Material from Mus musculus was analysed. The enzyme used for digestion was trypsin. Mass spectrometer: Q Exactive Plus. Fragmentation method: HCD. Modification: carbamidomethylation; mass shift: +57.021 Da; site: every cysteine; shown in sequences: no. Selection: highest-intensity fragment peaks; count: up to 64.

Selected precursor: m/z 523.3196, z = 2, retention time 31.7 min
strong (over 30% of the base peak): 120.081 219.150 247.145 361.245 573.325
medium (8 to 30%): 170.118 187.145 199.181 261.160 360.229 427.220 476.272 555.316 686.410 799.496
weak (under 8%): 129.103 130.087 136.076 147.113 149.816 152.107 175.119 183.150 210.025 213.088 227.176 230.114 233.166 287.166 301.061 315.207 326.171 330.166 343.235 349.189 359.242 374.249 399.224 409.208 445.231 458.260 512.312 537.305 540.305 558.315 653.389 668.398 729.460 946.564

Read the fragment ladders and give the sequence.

Charge 2+ and m/z 523.3196 put the neutral mass of the precursor at 1044.625 Da.

Starting from water plus a proton (19.018), the y series reads from the C-terminus:
y1 147.113: +128.095 = K
y 361.245: +214.132 = possibly L/I + T
y 476.272: +115.027 = D
y 573.325: +97.053 = P
y 686.410: +113.085 = L/I
y 799.496: +113.086 = L/I
y 946.564: +147.068 = F
From: last y ion; to: whole peptide (MH+); difference: 99.07 = V

For the b series, read from the N-terminus and start from a proton (1.007):
b2 247.145: +246.138 = possibly F + V
b3 360.229: +113.084 = L/I

From these steps alone: VFLLPD[214.132 Da]K. Mass does not tell L from I, so L stands for either.

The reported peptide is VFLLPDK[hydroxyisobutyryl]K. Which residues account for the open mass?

The gap of 214.132 is K[hydroxyisobutyryl], calculated 214.132.
Calculated mass 1044.622 Da; observed 1044.625 Da.

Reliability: 90%
Explained peaks: imm(F) (120.081), y1-18 (129.103), y1-17 (130.087), y1 (147.113), int. LL-28 (199.181), int. PD (213.088), a2 (219.150), int. LL (227.176), int. FL-28 (233.166), b2 (247.145), int. FL (261.160), y4^2 (287.166), int. LPD (326.171), int. DK[hydroxyisobutyryl] (330.166), y2-18 (343.235), b3 (360.229), y2 (361.245), int. PDK[hydroxyisobutyryl] (427.220), y3-18 (458.260), y3 (476.272), int. LPDK[hydroxyisobutyryl] (540.305), y4-18 (555.316), y4 (573.325), y5-18 (668.398), y5 (686.410), y6 (799.496), y7 (946.564)